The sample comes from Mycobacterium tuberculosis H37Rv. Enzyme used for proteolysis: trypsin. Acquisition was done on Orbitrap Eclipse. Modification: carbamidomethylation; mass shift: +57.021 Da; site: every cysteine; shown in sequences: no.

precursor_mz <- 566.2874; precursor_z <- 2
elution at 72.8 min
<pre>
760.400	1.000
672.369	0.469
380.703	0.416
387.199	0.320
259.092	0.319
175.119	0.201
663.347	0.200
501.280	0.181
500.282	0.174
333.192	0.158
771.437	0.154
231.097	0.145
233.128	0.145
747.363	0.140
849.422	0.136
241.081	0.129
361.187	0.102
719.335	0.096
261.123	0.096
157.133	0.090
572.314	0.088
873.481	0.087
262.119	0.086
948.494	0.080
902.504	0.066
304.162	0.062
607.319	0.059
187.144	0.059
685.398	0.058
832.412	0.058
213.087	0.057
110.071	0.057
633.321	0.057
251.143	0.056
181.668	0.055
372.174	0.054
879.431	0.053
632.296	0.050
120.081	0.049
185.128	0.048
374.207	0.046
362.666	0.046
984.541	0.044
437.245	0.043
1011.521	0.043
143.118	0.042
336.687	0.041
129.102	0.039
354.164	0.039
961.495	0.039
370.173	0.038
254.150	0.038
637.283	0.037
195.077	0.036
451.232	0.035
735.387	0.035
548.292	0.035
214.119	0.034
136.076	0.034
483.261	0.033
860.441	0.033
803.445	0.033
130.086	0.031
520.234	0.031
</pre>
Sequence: EELPYLPDR
Chance of being right: 0.99
PTMs: none; Molecular formula: C51H78N12O17; Calculated mass: 1130.5608 Da; Error: -0.5 ppm; Matched intensity: 53%; Cleavages seen: 6 of 8; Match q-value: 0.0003
Annotated peaks: 136.076 imm Y; 175.119 y1; 213.087 PD internal; 231.097 a2; 233.128 PY-CO internal; 241.081 b2-H2O; 259.092 b2; 261.123 PY internal; 354.164 b3-H2O; 370.173 y3-NH3; 372.174 b3; 374.207 LPY internal; 380.703 y6++; 387.199 y3; 437.245 y7++; 483.261 y4-NH3; 500.282 y4; 632.296 b5; 663.347 y5; 760.400 y6; 873.481 y7